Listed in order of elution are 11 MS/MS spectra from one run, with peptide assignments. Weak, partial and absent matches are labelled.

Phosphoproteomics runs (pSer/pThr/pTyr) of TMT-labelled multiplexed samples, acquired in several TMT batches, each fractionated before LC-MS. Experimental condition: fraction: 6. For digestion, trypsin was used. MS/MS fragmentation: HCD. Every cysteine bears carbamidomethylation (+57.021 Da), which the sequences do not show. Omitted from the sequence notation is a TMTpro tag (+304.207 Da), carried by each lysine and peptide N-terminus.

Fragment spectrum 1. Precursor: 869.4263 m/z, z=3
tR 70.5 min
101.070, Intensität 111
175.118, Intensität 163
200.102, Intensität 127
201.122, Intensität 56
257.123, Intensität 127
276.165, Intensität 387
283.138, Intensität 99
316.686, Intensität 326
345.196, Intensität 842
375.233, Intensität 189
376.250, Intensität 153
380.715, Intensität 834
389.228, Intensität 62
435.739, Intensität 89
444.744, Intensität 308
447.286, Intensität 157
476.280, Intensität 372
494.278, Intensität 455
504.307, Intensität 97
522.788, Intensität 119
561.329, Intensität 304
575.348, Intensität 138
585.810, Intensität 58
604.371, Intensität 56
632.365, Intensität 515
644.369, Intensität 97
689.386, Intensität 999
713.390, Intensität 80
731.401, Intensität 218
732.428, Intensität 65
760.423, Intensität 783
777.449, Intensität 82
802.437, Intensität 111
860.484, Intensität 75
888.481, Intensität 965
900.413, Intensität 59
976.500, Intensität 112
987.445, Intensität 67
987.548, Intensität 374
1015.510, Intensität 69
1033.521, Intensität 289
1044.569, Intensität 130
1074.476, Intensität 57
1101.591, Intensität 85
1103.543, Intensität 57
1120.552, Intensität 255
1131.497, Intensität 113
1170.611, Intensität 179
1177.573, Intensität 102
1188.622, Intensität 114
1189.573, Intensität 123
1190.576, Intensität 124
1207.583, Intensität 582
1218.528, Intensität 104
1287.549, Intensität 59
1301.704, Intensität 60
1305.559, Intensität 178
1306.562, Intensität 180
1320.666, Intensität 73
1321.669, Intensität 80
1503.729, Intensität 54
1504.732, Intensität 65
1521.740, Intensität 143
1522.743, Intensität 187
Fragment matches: none
First choice: not identified

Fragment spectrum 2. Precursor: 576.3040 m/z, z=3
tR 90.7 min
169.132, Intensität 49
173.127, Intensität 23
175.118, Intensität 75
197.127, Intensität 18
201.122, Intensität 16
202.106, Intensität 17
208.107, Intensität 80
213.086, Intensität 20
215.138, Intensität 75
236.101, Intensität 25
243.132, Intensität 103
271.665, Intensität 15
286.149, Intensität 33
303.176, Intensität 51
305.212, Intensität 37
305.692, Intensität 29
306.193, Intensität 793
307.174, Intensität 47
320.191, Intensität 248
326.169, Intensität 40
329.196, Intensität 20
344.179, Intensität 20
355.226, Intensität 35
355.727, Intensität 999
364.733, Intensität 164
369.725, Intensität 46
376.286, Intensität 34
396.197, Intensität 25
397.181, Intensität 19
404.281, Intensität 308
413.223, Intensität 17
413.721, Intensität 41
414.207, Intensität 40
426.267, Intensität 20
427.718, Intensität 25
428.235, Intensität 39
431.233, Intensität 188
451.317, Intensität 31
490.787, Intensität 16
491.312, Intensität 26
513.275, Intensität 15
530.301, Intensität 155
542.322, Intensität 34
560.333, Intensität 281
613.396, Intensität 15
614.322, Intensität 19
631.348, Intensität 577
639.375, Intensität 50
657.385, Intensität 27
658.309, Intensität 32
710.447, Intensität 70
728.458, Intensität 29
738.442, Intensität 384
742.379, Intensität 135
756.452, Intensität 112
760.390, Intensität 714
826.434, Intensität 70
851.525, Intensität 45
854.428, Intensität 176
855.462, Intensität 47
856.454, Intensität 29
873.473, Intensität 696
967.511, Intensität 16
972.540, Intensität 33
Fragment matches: {"y1 +R": 175.118, "y2 +Q": 303.176, "y3 +Q": 431.233, "y4 +V": 530.301, "y5 +T": 631.348, "y6 +E": 760.390, "y7 +L": 873.473, "y8 +V": 972.540, "b1 +V": 404.281, "b2 +S": 491.312, "b3 +S[Phospho]": 658.309, "b5 +PV": 854.428, "b6 +L": 967.511, "y2-NH3": 286.149, "y3-H2O": 413.223, "y3-NH3": 414.207, "y4-NH3": 513.275, "y5-NH3": 614.322, "y5-H2O^2": 307.174, "y6-H2O": 742.379, "y7-H2O": 855.462, "y7-NH3": 856.454, "y7-H2O^2": 428.235, "b3-H3PO4": 560.333, "b4-H3PO4": 657.385, "b5-H3PO4": 756.452, "a1": 376.286, "a5": 826.434, "internal-PV-CO": 169.132, "internal-TV-CO": 173.127, "internal-PV": 197.127, "internal-TV": 201.122, "internal-LE-CO": 215.138, "internal-LE": 243.132, "internal-LET-H2O": 326.169, "internal-LET": 344.179, "cleaved tag": 305.212}
First choice: VSS[Phospho]PVLETVQQR (98%)

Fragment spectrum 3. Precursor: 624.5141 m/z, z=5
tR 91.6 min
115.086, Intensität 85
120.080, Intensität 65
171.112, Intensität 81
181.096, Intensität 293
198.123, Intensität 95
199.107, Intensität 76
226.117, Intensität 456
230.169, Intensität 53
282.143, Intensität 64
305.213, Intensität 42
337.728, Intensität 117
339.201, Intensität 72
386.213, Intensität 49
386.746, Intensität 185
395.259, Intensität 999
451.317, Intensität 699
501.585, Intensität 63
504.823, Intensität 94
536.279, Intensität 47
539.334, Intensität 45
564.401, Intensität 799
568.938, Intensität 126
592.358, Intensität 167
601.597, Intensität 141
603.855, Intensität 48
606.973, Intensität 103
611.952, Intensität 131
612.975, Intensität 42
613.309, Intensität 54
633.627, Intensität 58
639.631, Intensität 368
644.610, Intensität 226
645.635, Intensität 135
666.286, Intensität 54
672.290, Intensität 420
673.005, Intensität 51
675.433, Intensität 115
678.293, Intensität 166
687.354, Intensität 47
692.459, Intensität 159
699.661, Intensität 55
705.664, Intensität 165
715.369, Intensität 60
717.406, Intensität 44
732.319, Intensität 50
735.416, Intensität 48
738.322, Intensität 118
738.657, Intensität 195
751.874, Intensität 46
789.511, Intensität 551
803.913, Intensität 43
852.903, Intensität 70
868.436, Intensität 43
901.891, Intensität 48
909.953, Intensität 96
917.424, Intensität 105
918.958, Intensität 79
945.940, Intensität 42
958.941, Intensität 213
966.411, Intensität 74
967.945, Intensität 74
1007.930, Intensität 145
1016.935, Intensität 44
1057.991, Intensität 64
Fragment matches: {"y1 +K": 451.317, "y2 +L": 564.401, "y3 +Q": 692.459, "y4 +P": 789.511, "y4^2": 395.259, "b3^2 +KRD": 504.823, "b9^2": 901.891, "b9^3": 601.597, "b10^2 +E": 966.411, "b10^3": 644.610, "b11^2 +T": 1016.935, "b11^3": 678.293, "y3-NH3": 675.433, "y4-NH3^2": 386.746, "b4-H3PO4^2": 539.334, "b5-H3PO4^2": 603.855, "b6-H3PO4^2": 687.354, "b7-H3PO4^2": 751.874, "b9-H3PO4^2": 852.903, "b10-H3PO4^2": 917.424, "b11-H3PO4^2": 967.945, "b11-H2O^2": 1007.930, "internal-TP-CO": 171.112, "internal-TP-H2O": 181.096, "internal-PQ-CO": 198.123, "internal-TP": 199.107, "internal-PQ": 226.117, "internal-PQL": 339.201, "cleaved tag": 305.213}
First choice: KRDS[Phospho]ES[Phospho]ESDETPTVPQLK (98%)

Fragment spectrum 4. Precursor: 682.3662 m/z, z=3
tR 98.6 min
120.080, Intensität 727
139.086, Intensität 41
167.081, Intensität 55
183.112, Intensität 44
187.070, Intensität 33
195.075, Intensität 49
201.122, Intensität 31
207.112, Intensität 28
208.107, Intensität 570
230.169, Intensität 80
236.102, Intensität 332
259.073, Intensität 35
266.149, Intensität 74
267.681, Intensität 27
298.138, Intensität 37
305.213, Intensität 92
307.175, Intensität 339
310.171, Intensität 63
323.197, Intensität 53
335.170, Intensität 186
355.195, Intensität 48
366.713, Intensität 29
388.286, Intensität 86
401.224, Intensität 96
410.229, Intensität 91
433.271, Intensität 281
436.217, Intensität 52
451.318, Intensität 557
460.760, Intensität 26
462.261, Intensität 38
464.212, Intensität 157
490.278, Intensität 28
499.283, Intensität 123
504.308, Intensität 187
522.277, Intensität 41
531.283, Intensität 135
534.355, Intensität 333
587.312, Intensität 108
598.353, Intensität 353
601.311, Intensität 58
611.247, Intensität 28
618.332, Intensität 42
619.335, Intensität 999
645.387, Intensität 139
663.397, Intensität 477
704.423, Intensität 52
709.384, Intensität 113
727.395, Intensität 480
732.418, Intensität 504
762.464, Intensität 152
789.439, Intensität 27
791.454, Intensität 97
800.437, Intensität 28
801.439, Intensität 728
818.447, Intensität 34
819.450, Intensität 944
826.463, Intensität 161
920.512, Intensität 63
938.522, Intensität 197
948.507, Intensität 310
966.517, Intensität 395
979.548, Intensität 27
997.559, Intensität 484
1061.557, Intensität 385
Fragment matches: none
First choice: no confident match

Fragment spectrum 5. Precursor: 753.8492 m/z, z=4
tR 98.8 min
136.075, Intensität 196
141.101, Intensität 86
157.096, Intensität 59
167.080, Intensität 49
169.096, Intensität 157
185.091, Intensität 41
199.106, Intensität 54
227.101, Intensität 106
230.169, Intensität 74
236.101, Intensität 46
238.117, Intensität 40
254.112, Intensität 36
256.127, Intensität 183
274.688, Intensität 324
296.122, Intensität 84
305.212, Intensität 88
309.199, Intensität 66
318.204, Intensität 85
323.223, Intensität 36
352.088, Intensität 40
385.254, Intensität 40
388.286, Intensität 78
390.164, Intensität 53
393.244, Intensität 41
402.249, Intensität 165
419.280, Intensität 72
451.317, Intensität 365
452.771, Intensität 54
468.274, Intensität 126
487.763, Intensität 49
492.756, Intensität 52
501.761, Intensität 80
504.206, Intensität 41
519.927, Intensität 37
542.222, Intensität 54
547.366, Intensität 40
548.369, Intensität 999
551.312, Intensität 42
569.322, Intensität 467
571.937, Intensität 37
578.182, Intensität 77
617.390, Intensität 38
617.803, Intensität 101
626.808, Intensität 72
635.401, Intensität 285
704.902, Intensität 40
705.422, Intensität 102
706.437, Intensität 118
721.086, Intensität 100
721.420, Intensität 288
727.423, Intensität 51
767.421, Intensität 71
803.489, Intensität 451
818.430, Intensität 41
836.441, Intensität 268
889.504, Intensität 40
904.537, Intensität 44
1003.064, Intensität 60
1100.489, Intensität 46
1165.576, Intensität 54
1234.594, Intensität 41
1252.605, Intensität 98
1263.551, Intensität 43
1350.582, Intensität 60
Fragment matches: {"y1 +K": 451.317, "y2 +P": 548.369, "y2^2": 274.688, "y3 +S": 635.401, "y3^2": 318.204, "y4 +A": 706.437, "y5 +P": 803.489, "y5^2": 402.249, "y6 +T": 904.537, "y6^2": 452.771, "b1 +Y": 468.274, "b2 +T": 569.322, "b4 +PT": 767.421, "y3-H2O": 617.390, "y3-H2O^2": 309.199, "y5-H2O^2": 393.244, "b2-H2O": 551.312, "b5-H3PO4": 836.441, "b7-H3PO4": 1100.489, "b8-H3PO4": 1263.551, "b9-H3PO4": 1350.582, "internal-PA-CO": 141.101, "internal-SP-CO": 157.096, "internal-SP-H2O": 167.080, "internal-PA": 169.096, "internal-SP": 185.091, "internal-TP": 199.106, "internal-PE": 227.101, "internal-PAS-H2O": 238.117, "internal-PAS": 256.127, "internal-PEY": 390.164, "immonium Y": 136.075, "cleaved tag": 305.212}
First choice: YTPTS[Phospho]PS[Phospho]YSPSSPEYTPASPK (55%); alternatively YTPTS[Phospho]PSYS[Phospho]PSSPEYTPASPK (30%); alternatively YTPTS[Phospho]PSYSPSS[Phospho]PEYTPASPK (10%)
Positional isomers that this scan does not fully resolve.

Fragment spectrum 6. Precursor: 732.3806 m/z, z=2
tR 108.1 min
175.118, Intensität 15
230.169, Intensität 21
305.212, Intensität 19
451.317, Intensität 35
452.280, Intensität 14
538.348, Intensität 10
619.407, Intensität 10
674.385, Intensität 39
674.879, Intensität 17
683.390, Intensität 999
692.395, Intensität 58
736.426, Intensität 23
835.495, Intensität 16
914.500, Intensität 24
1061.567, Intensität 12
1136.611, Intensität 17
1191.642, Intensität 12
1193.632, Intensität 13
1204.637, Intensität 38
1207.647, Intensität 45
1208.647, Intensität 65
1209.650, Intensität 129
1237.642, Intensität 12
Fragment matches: {"y1 +R": 175.118, "b1 +F": 452.280, "b4 +GLN": 736.426, "b5 +V": 835.495, "y9-H3PO4": 914.500, "precursor-H3PO4^2": 683.390, "cleaved tag": 305.212}
First choice: FGLNVSS[Phospho]ISR (20%); alternatively FGLNVS[Phospho]SISR (20%); alternatively FGLNVSSIS[Phospho]R (15%); alternatively another sequence or form (45%)
Positional isomers that this scan does not fully resolve.

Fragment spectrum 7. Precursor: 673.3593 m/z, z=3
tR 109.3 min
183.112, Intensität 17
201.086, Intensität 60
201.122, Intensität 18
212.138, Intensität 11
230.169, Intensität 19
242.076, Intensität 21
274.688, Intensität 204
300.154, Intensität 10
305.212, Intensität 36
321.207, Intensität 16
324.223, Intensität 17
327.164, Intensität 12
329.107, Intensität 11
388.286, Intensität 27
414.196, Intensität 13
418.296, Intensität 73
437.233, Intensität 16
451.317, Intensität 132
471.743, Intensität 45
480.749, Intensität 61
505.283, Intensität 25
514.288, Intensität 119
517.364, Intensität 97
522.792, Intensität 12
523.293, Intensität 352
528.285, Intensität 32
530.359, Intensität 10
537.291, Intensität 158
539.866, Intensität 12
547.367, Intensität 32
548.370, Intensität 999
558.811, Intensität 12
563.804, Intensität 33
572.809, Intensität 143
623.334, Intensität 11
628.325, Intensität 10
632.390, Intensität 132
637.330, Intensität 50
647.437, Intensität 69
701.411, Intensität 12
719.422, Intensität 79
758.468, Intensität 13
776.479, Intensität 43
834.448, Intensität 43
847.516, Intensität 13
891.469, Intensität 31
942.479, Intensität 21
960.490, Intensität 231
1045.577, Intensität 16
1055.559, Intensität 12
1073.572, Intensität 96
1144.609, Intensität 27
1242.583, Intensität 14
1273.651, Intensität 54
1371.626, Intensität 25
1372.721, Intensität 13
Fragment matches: {"y1 +K": 451.317, "y2 +P": 548.370, "y2^2": 274.688, "y3 +V": 647.437, "y3^2": 324.223, "y4 +E": 776.479, "y5 +A": 847.516, "b1 +L": 418.296, "b2 +V": 517.364, "b3 +D": 632.390, "b4 +S": 719.422, "b5 +D": 834.448, "b6 +G": 891.469, "b9 +S[Phospho]LA": 1242.583, "b10 +E": 1371.626, "y2-H2O": 530.359, "y4-H2O": 758.468, "b4-H2O": 701.411, "b7-H3PO4": 960.490, "b8-H3PO4": 1073.572, "b9-H3PO4": 1144.609, "b10-H3PO4": 1273.651, "b11-H3PO4": 1372.721, "internal-AE": 201.086, "internal-AEV": 300.154, "cleaved tag": 305.212}
First choice: LVDSDGS[Phospho]LAEVPK (98%)

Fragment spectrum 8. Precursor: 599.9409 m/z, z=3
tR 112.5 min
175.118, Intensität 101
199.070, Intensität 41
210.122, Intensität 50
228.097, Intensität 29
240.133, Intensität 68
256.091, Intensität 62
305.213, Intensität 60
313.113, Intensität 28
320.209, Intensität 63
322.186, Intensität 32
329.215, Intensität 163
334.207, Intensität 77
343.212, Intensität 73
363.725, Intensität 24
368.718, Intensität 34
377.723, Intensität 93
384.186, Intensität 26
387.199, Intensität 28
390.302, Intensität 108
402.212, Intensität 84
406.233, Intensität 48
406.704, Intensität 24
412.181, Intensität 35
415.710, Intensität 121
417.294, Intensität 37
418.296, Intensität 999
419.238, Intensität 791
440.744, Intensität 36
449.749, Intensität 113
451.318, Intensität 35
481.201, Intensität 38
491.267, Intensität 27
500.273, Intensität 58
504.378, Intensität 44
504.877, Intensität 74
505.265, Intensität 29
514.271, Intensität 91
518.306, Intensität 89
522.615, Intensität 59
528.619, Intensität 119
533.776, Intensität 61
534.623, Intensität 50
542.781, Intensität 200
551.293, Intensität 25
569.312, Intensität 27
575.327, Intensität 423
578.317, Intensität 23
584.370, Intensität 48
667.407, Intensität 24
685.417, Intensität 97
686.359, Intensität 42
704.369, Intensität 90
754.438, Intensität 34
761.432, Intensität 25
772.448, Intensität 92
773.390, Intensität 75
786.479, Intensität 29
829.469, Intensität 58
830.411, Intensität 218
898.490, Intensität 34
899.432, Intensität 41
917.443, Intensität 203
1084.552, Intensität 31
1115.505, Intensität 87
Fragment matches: {"y1 +R": 175.118, "y2 +F": 322.186, "y3 +P": 419.238, "y3^2": 210.122, "y4 +V": 518.306, "y5 +G": 575.327, "y6 +E": 704.369, "b1 +L": 418.296, "y3-NH3": 402.212, "y6-H2O": 686.359, "y7-H3PO4": 773.390, "y7-H3PO4^2": 387.199, "y8-H3PO4": 830.411, "y8-H3PO4^2": 415.710, "y9-H3PO4": 917.443, "b3-H3PO4": 584.370, "b4-H3PO4": 685.417, "b5-H3PO4": 772.448, "b6-H3PO4": 829.469, "a1": 390.302, "cleaved tag": 305.213}
First choice: LPS[Phospho]TSGS[Phospho]EGVPFR (85%); alternatively LPST[Phospho]SGS[Phospho]EGVPFR (10%)
Positional isomers that this scan does not fully resolve.

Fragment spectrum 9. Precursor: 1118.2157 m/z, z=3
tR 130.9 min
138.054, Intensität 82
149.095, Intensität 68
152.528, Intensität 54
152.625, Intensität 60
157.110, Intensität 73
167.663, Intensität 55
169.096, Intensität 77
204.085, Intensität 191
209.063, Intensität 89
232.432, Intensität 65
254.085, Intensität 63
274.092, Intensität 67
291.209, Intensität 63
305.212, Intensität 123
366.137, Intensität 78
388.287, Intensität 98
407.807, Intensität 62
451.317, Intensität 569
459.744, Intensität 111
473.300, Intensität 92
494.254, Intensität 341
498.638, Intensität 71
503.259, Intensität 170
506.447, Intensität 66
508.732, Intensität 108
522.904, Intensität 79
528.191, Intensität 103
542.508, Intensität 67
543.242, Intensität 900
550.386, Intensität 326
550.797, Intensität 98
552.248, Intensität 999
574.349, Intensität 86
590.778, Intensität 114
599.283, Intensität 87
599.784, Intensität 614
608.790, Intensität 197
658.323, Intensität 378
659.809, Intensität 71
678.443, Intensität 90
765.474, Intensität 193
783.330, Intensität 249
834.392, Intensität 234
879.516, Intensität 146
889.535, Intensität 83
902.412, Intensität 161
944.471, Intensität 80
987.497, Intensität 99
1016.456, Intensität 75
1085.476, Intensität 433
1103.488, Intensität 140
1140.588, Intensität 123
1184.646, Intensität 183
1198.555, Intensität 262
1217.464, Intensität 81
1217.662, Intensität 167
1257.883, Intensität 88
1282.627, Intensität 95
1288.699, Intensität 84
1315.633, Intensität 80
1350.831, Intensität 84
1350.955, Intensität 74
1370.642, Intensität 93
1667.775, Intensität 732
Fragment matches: {"y1 +K": 451.317, "y2 +V": 550.386, "y3 +Q": 678.443, "y4 +S": 765.474, "y5 +N": 879.516, "y7 +TC": 1140.588, "y9 +DD": 1370.642, "y12 +PAE": 1667.775, "y12^2": 834.392, "b5": 902.412, "b6 +N": 1016.456, "b7 +S": 1103.488, "b9 +LV": 1315.633, "b2-H3PO4": 473.300, "b3-H3PO4": 574.349, "b7-H2O": 1085.476, "b8-H2O": 1198.555, "b9-H3PO4": 1217.662, "b10-H3PO4": 1288.699, "internal-PAEDD": 528.191, "cleaved tag": 305.212}
First choice: VS[Phospho]TTENSLVALSVPAEDDTCNSQVK (70%); alternatively VST[Phospho]TENSLVALSVPAEDDTCNSQVK (20%); alternatively VSTT[Phospho]ENSLVALSVPAEDDTCNSQVK (10%)
Positional isomers that this scan does not fully resolve.

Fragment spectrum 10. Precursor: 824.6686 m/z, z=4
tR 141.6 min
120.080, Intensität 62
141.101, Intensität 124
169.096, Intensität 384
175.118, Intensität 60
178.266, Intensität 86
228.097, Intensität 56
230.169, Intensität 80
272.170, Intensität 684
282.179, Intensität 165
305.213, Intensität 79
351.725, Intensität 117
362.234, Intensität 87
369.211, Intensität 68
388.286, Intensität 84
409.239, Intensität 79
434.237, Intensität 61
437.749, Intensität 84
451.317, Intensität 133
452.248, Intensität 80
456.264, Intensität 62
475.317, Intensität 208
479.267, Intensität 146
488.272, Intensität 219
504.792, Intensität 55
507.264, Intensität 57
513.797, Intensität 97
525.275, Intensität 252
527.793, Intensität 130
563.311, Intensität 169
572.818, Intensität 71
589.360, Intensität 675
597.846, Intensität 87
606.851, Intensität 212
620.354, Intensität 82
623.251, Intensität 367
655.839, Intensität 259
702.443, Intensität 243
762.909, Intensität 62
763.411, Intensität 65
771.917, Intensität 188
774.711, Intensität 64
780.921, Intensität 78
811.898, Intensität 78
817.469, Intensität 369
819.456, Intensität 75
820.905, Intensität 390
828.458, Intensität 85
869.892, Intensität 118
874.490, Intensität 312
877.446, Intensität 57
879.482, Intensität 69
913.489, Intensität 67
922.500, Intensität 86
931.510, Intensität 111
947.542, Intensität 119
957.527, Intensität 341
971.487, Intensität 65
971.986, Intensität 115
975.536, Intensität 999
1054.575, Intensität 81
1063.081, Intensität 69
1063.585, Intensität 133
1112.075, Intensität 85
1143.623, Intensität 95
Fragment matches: {"y1 +R": 175.118, "y2 +P": 272.170, "y5 +PSS[Phospho]": 623.251, "y9^2": 655.839, "y13^2": 869.892, "b1 +G": 362.234, "b2 +L": 475.317, "b3 +N": 589.360, "b4 +L": 702.443, "b5 +D": 817.469, "b6 +G": 874.490, "b7 +T": 975.536, "b9 +PA": 1143.623, "y5-H3PO4": 525.275, "y9-H3PO4^2": 606.851, "y13-H3PO4^2": 820.905, "y14-H3PO4^2": 877.446, "y16-H3PO4^2": 971.487, "y19-H3PO4^2": 1112.075, "b7-H2O": 957.527, "b8-H2O": 1054.575, "a7": 947.542, "internal-PA-CO": 141.101, "internal-PA": 169.096, "internal-PAL": 282.179, "internal-PALS": 369.211, "immonium F": 120.080, "cleaved tag": 305.213, "y16-H3PO4^2 isotope": 971.986}
First choice: GLNLDGTPALSTLGGFS[Phospho]PASKPSS[Phospho]PR (90%); alternatively GLNLDGTPALSTLGGFS[Phospho]PASKPS[Phospho]SPR (10%)
Positional isomers that this scan does not fully resolve.

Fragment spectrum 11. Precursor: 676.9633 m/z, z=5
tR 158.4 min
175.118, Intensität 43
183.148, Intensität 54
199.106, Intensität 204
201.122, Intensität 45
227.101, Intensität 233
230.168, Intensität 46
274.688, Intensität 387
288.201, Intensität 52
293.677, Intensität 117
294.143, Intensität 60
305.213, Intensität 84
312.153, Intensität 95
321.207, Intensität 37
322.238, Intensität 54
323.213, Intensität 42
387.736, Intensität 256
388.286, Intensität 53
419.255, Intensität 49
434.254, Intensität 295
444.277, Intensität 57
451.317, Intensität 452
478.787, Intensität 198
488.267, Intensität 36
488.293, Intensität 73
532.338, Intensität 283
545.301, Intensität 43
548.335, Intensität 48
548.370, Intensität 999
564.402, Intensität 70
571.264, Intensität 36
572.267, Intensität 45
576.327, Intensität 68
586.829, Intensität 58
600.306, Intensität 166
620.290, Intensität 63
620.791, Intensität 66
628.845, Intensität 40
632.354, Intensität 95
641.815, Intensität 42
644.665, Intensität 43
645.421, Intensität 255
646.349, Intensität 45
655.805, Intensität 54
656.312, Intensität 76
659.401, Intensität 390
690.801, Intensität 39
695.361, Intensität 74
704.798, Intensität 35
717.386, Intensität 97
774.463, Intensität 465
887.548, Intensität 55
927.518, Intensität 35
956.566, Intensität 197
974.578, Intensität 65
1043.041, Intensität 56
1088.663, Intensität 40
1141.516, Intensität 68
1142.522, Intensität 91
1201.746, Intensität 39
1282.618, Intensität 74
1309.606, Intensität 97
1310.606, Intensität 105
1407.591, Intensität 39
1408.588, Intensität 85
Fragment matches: {"y1 +K": 451.317, "y2 +P": 548.370, "y2^2": 274.688, "y4^2 +PE": 387.736, "b1 +N": 419.255, "b2 +L": 532.338, "b3 +I": 645.421, "b4 +E": 774.463, "b5 +L": 887.548, "b6 +S": 974.578, "y3-H2O": 659.401, "b6-H2O": 956.566, "internal-PE-CO": 199.106, "internal-LS": 201.122, "internal-PE": 227.101, "internal-PDV": 312.153, "cleaved tag": 305.213}
First choice: NLIELSLLPSDTGRPDVFS[Phospho]PAPEPK (50%); alternatively NLIELS[Phospho]LLPSDTGRPDVFSPAPEPK (20%); alternatively NLIELSLLPS[Phospho]DTGRPDVFSPAPEPK (15%); alternatively NLIELSLLPSDT[Phospho]GRPDVFSPAPEPK (5%)
Positional isomers that this scan does not fully resolve.